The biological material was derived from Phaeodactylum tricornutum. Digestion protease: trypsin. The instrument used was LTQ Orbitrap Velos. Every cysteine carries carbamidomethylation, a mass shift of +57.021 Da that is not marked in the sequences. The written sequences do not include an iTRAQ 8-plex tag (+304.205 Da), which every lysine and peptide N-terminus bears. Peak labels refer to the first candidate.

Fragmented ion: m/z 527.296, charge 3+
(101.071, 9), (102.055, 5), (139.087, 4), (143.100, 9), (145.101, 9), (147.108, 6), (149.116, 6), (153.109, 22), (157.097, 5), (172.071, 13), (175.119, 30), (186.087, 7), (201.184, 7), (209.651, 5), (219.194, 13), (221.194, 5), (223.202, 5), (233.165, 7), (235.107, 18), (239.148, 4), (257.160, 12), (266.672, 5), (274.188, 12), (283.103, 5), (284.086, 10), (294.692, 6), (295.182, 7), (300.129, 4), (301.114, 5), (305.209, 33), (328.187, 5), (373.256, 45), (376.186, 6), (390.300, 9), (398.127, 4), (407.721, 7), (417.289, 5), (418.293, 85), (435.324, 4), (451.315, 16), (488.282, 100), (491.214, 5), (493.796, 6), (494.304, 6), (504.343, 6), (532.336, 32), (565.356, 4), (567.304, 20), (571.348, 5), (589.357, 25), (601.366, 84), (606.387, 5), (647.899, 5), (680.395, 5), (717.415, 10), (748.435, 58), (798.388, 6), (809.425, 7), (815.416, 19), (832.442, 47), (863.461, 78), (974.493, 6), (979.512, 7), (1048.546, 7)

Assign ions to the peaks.
m/z 101.07: imm. Q
m/z 172.07: int. NG
m/z 175.12: y1
m/z 186.09: int. GQ
m/z 257.16: y2-NH3
m/z 274.19: y2
m/z 300.13: int. NGQ
m/z 301.11: int. GQD
m/z 328.19: int. LDV
m/z 373.26: y3
m/z 376.19: int. DFL
m/z 390.30: a1
m/z 418.29: b1
m/z 488.28: y4
m/z 491.21: int. DFLD
m/z 504.34: a2
m/z 532.34: b2
m/z 571.35: b3-H2O
m/z 589.36: b3
m/z 601.37: y5
m/z 717.42: b4
m/z 748.44: y6
m/z 815.42: b5-NH3
m/z 832.44: b5
m/z 863.46: y7
m/z 974.49: y8-NH3
m/z 979.51: b6
m/z 1048.55: y9

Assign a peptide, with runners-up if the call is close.
INGQDFLDVVR
Match confidence: very strong, 99%

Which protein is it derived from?
Uncharacterized protein (PHATRDRAFT_12346, B7FYN5), residues 204 to 214.

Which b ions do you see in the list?
b1, b2, b3, b4, b5 and b6.

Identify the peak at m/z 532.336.
The peak at m/z 532.336 is the ion b2, which here means the first 2 residues (IN), charge 1+.

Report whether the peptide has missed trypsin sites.
Zero.